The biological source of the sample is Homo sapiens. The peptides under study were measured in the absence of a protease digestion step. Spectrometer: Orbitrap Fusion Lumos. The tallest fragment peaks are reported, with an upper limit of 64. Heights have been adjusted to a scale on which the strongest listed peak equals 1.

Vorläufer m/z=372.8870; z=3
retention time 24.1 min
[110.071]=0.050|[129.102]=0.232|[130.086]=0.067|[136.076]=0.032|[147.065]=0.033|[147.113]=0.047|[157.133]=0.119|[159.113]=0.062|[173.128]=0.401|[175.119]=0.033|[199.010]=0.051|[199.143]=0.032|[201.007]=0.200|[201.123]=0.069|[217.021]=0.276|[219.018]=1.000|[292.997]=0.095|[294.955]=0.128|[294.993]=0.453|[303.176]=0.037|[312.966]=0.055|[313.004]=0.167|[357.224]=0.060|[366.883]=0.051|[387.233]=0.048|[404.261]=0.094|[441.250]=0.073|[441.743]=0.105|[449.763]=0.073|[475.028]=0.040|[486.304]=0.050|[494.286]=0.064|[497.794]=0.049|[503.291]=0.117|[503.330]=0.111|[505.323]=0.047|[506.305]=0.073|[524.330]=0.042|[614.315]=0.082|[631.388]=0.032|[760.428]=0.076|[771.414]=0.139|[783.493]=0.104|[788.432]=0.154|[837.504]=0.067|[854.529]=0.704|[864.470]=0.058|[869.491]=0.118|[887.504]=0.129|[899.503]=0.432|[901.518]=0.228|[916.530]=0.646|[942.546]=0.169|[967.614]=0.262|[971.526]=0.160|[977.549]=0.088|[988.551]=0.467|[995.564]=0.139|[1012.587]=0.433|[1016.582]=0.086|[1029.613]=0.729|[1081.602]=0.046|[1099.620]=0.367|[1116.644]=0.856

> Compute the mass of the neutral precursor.
Taking the proton mass 1.00728 off the m/z and then multiplying by 3 gives 1115.639 Da.

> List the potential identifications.
SLREQVRTK [0.99]

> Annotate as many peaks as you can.
y1-H2O	129.102
y1-NH3	130.086
y1	147.113
a2	173.128
b2	201.123
b3	357.224
precursor-H2O+++	366.883
y3-NH3	387.233
y3	404.261
y7-H2O++	449.763
y4-NH3	486.304
y4	503.330
y8-H2O++	506.305
y5	631.388
y6	760.428
b7	869.491
y7-NH3	899.503
y7	916.530
y8-NH3	1012.587
y8	1029.613
precursor	1116.644

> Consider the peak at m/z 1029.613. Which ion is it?
Ion y8 is the peak at m/z 1029.613: the last 8 residues (LREQVRTK), charge 1+.